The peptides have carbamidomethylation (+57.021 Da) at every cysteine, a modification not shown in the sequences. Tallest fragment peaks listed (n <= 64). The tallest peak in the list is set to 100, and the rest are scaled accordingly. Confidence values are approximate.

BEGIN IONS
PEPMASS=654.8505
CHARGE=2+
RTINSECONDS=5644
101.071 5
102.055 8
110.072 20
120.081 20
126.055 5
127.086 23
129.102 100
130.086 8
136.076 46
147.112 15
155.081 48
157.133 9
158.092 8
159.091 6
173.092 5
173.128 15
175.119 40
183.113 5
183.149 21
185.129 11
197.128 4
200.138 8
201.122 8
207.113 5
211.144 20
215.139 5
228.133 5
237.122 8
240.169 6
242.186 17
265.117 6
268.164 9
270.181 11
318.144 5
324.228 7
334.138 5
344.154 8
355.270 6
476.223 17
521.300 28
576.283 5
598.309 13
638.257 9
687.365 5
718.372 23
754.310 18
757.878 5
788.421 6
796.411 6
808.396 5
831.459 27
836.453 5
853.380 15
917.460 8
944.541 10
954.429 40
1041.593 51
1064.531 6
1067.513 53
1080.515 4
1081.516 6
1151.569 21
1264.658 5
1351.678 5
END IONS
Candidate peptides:
  IKLTVYDWDR - almost certain
Mods: none; Molecular formula: C61H93N15O17; Theoretical neutral mass: 1307.6874 Da; Mass error: -0.7 ppm; Explained intensity: 29%; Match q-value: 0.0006; Protein: Myoferlin (Myof, Q69ZN7); Protein's organism: Mus musculus; Stretches of unproven order: Y6-D7, W8-D9
Peak identities:
| m/z | ion |
|---|---|
| 175.119 | y1 +R |
| 476.223 | y3 +WD |
| 754.310 | y5 +YD |
| 853.380 | y6 +V |
| 954.429 | y7 +T |
| 1067.513 | y8 +L |
| 598.309 | y9++ +K |
| 242.186 | b2 +IK |
| 355.270 | b3 +L |
| 158.092 | y1-NH3 |
| 136.076 | immonium Y |
| 159.091 | immonium W |
Looks chimeric with: IAYTYSISFEEEKNIR, charge 3, m/z 655.00; its peaks: b2 185.129, y6 788.421, y7 917.460, y8 1064.531, y9 1151.569, y10 1264.658, y11 1351.678

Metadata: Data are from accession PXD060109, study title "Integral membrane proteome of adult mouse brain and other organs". The material is from Mus musculus. Sample details: genotype: wild type; material: bladder; extract: integral membrane fraction (carbonate-extracted); time: adult. Digestion enzyme: trypsin.